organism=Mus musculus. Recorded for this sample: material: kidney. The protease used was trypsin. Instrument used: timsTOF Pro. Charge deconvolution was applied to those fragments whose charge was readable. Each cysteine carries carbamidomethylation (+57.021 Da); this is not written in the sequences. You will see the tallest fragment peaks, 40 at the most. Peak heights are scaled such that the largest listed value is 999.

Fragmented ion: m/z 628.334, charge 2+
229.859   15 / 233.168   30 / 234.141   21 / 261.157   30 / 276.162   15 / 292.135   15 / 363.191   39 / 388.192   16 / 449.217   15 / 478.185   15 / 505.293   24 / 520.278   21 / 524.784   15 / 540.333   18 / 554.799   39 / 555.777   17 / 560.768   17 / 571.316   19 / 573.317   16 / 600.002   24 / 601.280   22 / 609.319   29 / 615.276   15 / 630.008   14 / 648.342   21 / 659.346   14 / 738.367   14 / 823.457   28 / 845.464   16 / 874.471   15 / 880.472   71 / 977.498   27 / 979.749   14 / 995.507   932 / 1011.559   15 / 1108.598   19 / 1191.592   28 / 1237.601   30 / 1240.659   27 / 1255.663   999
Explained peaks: y2 (234.141), y3 (363.191), y5 (609.319), y6 (823.457), y7 (880.472), y8 (995.507), y9 (1108.598), y9^2 (554.799), b2 (261.157), y8-H2O (977.498), a2 (233.168), prec (1255.663)
First choice: FIDGK(+86.04)FVESK (90%)
Mods: hydroxyisobutyrylation on K5 | Matched intensity: 82% | Cleavages seen: 7 of 9 | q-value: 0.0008 | Protein match: Methylmalonate-semialdehyde/malonate-semialdehyde dehydrogenase [acylating], mitochondrial (Aldh6a1, Q9EQ20) | Protein positions: 43-52 | Taxon: Mus musculus | Cleavage: one end was not made by the enzyme